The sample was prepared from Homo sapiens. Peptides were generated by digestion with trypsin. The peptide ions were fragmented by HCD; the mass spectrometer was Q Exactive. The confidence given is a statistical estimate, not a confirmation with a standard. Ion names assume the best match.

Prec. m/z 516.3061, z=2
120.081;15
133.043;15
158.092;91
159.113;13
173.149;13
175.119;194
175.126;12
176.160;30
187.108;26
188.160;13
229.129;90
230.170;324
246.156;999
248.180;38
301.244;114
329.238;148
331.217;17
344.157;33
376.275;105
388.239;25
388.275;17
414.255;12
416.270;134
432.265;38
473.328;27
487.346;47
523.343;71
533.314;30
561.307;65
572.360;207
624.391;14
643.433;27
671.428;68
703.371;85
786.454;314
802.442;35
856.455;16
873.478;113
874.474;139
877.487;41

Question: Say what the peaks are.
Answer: 175.12 -> y(1); 246.16 -> y(2); 703.37 -> y(7); 329.24 -> b(1); 416.27 -> b(2); 572.36 -> b(4); 671.43 -> b(5); 786.45 -> b(6); 158.09 -> y(1)-NH3; 229.13 -> y(2)-NH3; 344.16 -> y(3)-NH3; 301.24 -> a(1); 388.28 -> a(2); 487.35 -> a(3); 643.43 -> a(5); 159.11 -> SV-CO internal; 187.11 -> SV internal; 230.17 -> tag ion

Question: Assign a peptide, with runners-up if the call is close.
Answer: [TMT6plex]-VSVGVDAR (secure, 99%)